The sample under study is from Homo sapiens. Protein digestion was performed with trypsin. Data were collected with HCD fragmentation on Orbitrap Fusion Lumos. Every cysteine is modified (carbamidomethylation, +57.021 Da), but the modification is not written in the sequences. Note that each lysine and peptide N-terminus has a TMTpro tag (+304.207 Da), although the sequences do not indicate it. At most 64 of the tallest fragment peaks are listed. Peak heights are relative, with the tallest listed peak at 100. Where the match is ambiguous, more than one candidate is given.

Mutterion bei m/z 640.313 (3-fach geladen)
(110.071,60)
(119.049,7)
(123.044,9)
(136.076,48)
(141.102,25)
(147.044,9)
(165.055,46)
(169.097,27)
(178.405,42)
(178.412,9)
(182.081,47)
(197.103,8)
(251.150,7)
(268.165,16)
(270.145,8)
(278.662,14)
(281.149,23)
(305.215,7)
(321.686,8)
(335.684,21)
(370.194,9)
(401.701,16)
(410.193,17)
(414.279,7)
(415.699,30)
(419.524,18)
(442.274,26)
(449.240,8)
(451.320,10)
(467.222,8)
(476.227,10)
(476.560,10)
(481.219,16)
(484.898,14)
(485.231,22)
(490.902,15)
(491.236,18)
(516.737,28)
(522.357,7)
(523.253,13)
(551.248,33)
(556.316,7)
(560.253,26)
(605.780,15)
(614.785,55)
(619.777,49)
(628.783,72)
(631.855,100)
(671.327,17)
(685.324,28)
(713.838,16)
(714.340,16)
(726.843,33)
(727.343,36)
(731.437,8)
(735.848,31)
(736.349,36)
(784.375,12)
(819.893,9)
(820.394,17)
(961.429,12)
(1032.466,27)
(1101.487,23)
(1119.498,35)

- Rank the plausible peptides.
  HNNCMASHLTPAVY 0.99

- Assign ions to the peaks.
  immonium H (110.071); immonium Y (136.076); int. PA-CO (141.102); int. PA (169.097); y1 (182.081); int. HL (251.150); int. PAV (268.165); int. TPA (270.145); b2^2 (278.662); y2 (281.149); whole tag (305.215); b3^2 (335.684); a1 (414.279); b4^2 (415.699); b1 (442.274); y4 (449.240); b5^2 (481.219); b6^2 (516.737); b7-H2O^2 (551.248); b2 (556.316); b7^2 (560.253); b8-H2O^2 (619.777); b8^2 (628.783); b9^2 (685.324); b10-H2O^2 (726.843); b10-H2O^2 M+1 (727.343); b10^2 (735.848); b10^2 M+1 (736.349); b11^2 (784.375); b12^2 (819.893); b12^2 M+1 (820.394); b5 (961.429); b6 (1032.466); b7-H2O (1101.487); b7 (1119.498)

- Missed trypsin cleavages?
  Missed sites: 0.